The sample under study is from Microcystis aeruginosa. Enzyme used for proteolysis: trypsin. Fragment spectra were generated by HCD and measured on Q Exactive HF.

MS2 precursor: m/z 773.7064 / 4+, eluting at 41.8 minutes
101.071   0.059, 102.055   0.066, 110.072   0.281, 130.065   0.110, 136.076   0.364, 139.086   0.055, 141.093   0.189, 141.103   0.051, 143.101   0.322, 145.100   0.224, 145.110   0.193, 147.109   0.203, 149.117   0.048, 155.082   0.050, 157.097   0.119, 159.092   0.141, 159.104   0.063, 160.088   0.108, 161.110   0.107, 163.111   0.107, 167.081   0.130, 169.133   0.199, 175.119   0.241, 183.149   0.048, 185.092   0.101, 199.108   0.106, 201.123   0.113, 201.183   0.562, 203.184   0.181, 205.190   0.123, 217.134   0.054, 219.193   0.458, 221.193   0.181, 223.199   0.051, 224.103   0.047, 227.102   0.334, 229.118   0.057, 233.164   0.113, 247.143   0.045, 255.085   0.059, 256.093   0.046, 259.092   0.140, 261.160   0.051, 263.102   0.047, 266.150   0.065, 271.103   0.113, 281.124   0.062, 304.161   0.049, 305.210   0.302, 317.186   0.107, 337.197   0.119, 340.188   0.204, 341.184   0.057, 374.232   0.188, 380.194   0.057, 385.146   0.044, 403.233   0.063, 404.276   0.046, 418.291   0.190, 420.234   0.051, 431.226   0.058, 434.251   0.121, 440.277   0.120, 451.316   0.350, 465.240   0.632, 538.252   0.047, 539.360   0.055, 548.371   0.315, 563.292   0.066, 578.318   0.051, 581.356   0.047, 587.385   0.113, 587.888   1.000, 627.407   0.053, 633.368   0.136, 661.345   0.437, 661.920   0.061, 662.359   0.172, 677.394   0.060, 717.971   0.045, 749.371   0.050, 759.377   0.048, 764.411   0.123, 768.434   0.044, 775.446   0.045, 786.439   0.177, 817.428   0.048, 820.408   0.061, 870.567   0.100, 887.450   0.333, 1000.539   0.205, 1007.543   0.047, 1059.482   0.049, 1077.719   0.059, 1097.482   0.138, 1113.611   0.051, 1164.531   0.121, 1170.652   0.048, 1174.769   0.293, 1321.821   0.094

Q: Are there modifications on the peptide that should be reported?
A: Yes, it is modified: an iTRAQ 8-plex tag on the N-terminus, carbamidomethylation on C1, an iTRAQ 8-plex tag on K18 and an iTRAQ 8-plex tag on K20.

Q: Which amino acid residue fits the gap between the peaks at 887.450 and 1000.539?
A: The two peaks differ by 113.089; this matches leucine or isoleucine (L/I), residue mass 113.084.

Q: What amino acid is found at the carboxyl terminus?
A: It is lysine (K).

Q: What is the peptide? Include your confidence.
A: [iTRAQ8plex]-C[Carbamidomethyl]PVPELLGGPSVFIFPPK[iTRAQ8plex]PK[iTRAQ8plex]
Estimated confidence: confident, 99%

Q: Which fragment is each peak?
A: 451.316 -> y1 | 548.371 -> y2 | 1077.719 -> y4 | 539.360 -> y4++ | 1174.769 -> y5 | 587.888 -> y5++ | 1321.821 -> y6 | 717.971 -> y7++ | 465.240 -> b1 | 887.450 -> b5 | 1000.539 -> b6 | 1113.611 -> b7 | 1170.652 -> b8 | 633.368 -> a3 | 431.226 -> int(PSVF) | 627.407 -> int(PPK[iTRAQ8plex]) | 102.055 -> imm E | 305.210 -> whole tag

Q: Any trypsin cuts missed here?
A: No, none.

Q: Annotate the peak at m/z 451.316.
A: The identity of the m/z 451.316 peak is y1: the last residue (K), charge 1+.

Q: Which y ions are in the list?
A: y1, y2, y4, y5, y6 and y7.